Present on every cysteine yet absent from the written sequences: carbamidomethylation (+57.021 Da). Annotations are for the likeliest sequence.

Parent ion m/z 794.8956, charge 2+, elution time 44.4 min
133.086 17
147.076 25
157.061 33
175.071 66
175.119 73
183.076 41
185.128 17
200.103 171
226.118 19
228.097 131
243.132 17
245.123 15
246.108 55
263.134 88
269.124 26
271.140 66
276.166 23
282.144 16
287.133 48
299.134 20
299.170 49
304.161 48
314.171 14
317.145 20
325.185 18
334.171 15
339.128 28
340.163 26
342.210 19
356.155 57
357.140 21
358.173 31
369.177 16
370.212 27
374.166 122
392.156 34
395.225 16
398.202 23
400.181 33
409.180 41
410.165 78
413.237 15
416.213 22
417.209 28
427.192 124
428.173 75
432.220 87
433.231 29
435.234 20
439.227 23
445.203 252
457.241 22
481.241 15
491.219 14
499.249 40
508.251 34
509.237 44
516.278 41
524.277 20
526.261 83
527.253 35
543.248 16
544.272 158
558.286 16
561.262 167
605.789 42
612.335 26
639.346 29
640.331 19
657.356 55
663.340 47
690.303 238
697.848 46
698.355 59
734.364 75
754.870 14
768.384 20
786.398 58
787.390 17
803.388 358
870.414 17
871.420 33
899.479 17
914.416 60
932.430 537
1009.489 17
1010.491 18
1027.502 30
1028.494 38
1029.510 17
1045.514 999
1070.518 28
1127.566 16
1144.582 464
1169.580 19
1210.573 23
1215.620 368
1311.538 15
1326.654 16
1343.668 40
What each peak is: 147.08 (a2), 157.06 (b2-H2O), 175.07 (b2), 175.12 (y1), 200.10 (int. AQ), 228.10 (b3-H2O), 243.13 (int. LE), 246.11 (b3), 271.14 (int. AQA), 287.13 (y2-NH3), 299.17 (int. QAV), 304.16 (y2), 356.16 (b4-H2O), 357.14 (b4-NH3), 358.17 (int. SAQA), 374.17 (b4), 413.24 (int. AVLE), 417.21 (a5), 427.19 (b5-H2O), 428.17 (b5-NH3), 432.22 (y3), 445.20 (b5), 516.28 (a6), 526.26 (b6-H2O), 543.25 (y4-H2O), 544.27 (b6), 561.26 (y4), 639.35 (b7-H2O), 640.33 (b7-NH3), 657.36 (b7), 663.34 (y11-H2O 2+), 690.30 (y5), 768.38 (b8-H2O), 786.40 (b8), 803.39 (y6), 899.48 (b9), 914.42 (y7-H2O), 932.43 (y7), 1027.50 (y8-H2O), 1028.49 (y8-NH3), 1045.51 (y8), 1127.57 (y9-NH3), 1144.58 (y9), 1215.62 (y10), 1326.65 (y11-NH3), 1343.67 (y11)
Top candidate: SSAQAVLELEEQER (confident, 99%)
Mods: none
Elemental formula: C65H109N19O27
Theoretical neutral mass: 1587.7740 Da
Matched intensity: 79%
Species: Homo sapiens

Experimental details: Species sampled: Homo sapiens. Fragmentation method: HCD.